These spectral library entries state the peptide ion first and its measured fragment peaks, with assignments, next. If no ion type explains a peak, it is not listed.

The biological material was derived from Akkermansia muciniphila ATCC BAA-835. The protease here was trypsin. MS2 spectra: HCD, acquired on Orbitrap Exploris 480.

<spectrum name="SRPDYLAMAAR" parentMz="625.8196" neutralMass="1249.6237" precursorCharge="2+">
<x>104.053 112.086 136.075 158.093 175.119 185.092 213.087 227.114 229.128 244.139 260.142 300.167 376.150 402.207 448.236 456.220 495.257 504.250 519.273 573.787 616.813 632.352 732.366 775.410 795.419 803.403 910.448 934.448 1005.484 1007.497 1048.522 1076.514</x>
<intensity>27.1 5.6 10.1 7.2 35.7 6.0 4.7 57.9 8.3 31.2 4.3 5.9 5.5 5.1 7.7 48.6 4.7 23.2 12.0 5.0 15.6 10.1 9.2 6.1 68.9 23.1 8.6 15.1 15.7 100.0 8.0 15.9</intensity>
<assignment>"immonium M" "immonium R-NH3" "immonium Y" "y1-NH3" "y1" "internal-PD-CO" "internal-PD" "b2-NH3" "y2-NH3" "b2" "y5^2+" "y3-NH3" "internal-PDY" "b7^2+" "y4" "b4" "y9-H2O^2+" "y9^2+" "y5" "y10-NH3^2+" "precursor-H2O^2+" "y6" "b6" "a7" "y7" "b7" "y8" "b8" "b9" "y9" "a10" "b10"</assignment>
</spectrum>
Estimated probability: 99%

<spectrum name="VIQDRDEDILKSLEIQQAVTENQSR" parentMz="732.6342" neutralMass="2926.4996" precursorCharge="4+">
<x>101.071 175.119 185.165 200.102 201.123 213.160 242.150 257.124 262.150 330.166 367.674 390.208 417.211 443.249 458.260 486.224 504.252 507.751 615.287 632.677 633.294 675.360 698.367 699.038 706.873 716.329 717.315 727.371 734.342 754.403 763.415 815.400 816.400 818.929 827.937 833.412 856.419 875.473 884.480 886.441 904.449 939.499 948.508 971.442 1004.028 1012.540 1015.483 1032.508 1039.543 1048.062 1084.528 1197.611 1325.703</x>
<intensity>36.1 4.3 15.4 3.7 5.6 7.8 5.0 5.6 4.5 4.6 5.6 3.9 3.2 3.7 7.2 3.0 23.2 5.5 3.3 4.0 28.2 4.2 3.6 5.7 4.3 3.2 4.6 3.7 100.0 4.9 4.8 3.8 3.8 4.4 37.5 61.5 4.8 5.1 26.6 3.2 31.1 4.5 20.4 17.5 4.3 5.9 5.2 16.9 5.3 6.5 21.7 38.2 3.5</intensity>
<assignment>"immonium Q" "y1" "a2" "internal-QA" "internal-SL" "b2" "internal-IQ" "internal-QQ" "y2" "internal-SLE" "y6^2+" "y3" "y7^2+" "internal-SLEI" "internal-KSLE" "b8^2+" "y4" "y9-H2O^2+" "y5-H2O" "b16^3+" "y5" "b17^3+" "b12-NH3^2+" "b18^3+" "b12^2+" "y6-H2O" "y6-NH3" "b6" "y6" "b13-H2O^2+" "b13^2+" "y7-H2O" "y7-H2O 13C" "b14-H2O^2+" "b14^2+" "y7" "b7" "b15-H2O^2+" "b15^2+" "y8-H2O" "y8" "b16-H2O^2+" "b16^2+" "b8" "b17-NH3^2+" "b17^2+" "y9-NH3" "y9" "b18-NH3^2+" "b18^2+" "b9" "b10" "b11"</assignment>
</spectrum>
Estimated probability: 99%

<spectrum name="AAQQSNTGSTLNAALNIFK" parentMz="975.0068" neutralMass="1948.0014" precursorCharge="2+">
<x>101.071 115.087 120.081 129.102 143.081 147.113 257.124 271.140 294.180 399.196 407.266 486.233 521.308 587.328 634.394 701.321 705.428 776.468 831.440 890.511 894.975 895.461 966.496 1003.593 1104.643 1191.658 1248.696 1349.750 1446.771 1463.783 1550.824</x>
<intensity>74.1 16.9 24.8 100.0 27.3 37.2 44.0 42.8 59.7 30.8 25.7 34.0 61.1 49.7 42.1 19.1 42.1 23.6 14.0 50.7 18.2 31.6 26.3 33.7 41.3 27.7 96.0 54.0 14.4 35.1 48.8</intensity>
<assignment>"immonium Q" "a2" "immonium F" "y1-H2O" "b2" "y1" "internal-NAA" "b3" "y2" "b4" "y3" "b5" "y4" "y11-H2O^2+" "y5" "b7" "y6" "y7" "y16-NH3^2+" "y8" "y17-H2O^2+" "y17-NH3^2+" "precursor-NH3^2+" "y9" "y10" "y11" "y12" "y13" "y14-NH3" "y14" "y15"</assignment>
</spectrum>
Estimated probability: 99%